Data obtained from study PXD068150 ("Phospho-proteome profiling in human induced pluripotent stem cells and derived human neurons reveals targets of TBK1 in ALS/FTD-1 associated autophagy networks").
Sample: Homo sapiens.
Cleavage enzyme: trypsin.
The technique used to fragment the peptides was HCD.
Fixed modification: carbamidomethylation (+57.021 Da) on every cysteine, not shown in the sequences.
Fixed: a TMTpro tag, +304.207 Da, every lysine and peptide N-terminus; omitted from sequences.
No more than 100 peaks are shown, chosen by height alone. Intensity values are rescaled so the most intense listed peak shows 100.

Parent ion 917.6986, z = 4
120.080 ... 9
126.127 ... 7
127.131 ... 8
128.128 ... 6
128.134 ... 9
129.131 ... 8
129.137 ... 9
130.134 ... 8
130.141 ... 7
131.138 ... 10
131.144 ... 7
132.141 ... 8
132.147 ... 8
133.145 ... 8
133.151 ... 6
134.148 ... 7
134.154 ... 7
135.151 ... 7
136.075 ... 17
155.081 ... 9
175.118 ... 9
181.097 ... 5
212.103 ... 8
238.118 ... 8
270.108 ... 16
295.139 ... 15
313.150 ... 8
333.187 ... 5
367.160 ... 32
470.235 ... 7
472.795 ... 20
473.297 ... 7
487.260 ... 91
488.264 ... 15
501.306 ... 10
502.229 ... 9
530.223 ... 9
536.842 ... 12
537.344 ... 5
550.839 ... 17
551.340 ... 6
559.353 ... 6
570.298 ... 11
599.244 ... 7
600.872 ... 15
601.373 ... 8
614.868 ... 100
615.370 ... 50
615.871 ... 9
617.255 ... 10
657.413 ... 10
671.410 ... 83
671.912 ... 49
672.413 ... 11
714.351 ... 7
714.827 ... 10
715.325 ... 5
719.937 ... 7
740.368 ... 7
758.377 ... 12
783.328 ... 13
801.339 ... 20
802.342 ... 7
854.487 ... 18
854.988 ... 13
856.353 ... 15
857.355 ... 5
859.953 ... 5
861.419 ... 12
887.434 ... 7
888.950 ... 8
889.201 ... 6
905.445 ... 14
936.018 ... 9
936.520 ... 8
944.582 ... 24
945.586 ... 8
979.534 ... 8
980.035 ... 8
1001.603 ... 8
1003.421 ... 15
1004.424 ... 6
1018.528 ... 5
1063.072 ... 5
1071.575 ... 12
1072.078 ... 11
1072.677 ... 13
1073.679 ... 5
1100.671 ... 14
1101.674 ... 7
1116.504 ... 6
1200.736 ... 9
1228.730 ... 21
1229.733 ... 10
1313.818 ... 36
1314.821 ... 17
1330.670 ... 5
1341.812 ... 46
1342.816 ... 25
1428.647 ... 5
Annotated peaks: 614.87 b9^2+; 487.26 y5; 671.41 b10^2+; 615.37 b9^2+ iso1; 671.91 b10^2+ iso1; 1341.81 b10; 1313.82 a10; 367.16 int. PPGD; 1342.82 b10 iso1; 944.58 b6; 1228.73 b9; 472.80 b6^2+; 854.49 b14^2+; 136.08 immonium Y; 1314.82 a10 iso1; 550.84 b8^2+; 270.11 int. PGD; 488.26 y5 iso1; 1003.42 y9; 856.35 y8; 1100.67 b8; 905.45 y9-H3PO4; 1072.68 a8; 854.99 b14^2+ iso1; 758.38 y8-H3PO4; 1071.58 b18-H3PO4^2+; 1072.08 b18-H3PO4^2+ iso1; 570.30 y6-H3PO4; 672.41 b10^2+ iso2; 714.83 y14^2+; 131.14 reporter; 1229.73 b9 iso1; 501.31 b7^2+; 617.26 int. PPGDYS; 128.13 reporter; 530.22 int. PPGDY; 1200.74 a9; 936.02 b15^2+; 129.14 reporter; 120.08 immonium F; 175.12 y1; 615.87 b9^2+ iso2; 155.08 int. PG; 132.14 reporter; 979.53 b16^2+; 980.04 b16^2+ iso1; 212.10 int. PGG; 313.15 int. PGGT; 132.15 reporter; 130.13 reporter; 133.15 reporter; 945.59 b6 iso1; 127.13 reporter; 1001.60 b7; 936.52 b15^2+ iso1; 129.13 reporter; 473.30 b6^2+ iso1; 135.15 reporter; 130.14 reporter; 719.94 b11^2+; 126.13 reporter; 1101.67 b8 iso1; 131.14 reporter; 470.24 y5-NH3; 134.15 reporter; 134.15 reporter; 1116.50 y10; 133.15 reporter; 551.34 b8^2+ iso1; 128.13 reporter; 1004.42 y9 iso1; 715.33 y14^2+ iso1; 333.19 y3; 1018.53 y10-H3PO4; 1073.68 a8 iso1; 857.36 y8 iso1; 1428.65 y14; 1330.67 y14-H3PO4
Match: RVVLGDGVQLPPGDYSTT(ph)PGGTLFSTT(ph)PGGTR [0.90]; or RVVLGDGVQLPPGDYST(ph)TPGGTLFSTT(ph)PGGTR [0.05]
The doubt is over which residue is modified.
Error: -0.1 ppm | Bond coverage: 16 of 31 | From protein: Eukaryotic translation initiation factor 4E-binding protein 1 (EIF4EBP1, Q13541) | Location: 20-51 | Stretches of unproven order: R1-D6, P12-D14, T17-T18, P19-T22, S25-T27, P28-G29, G30-T31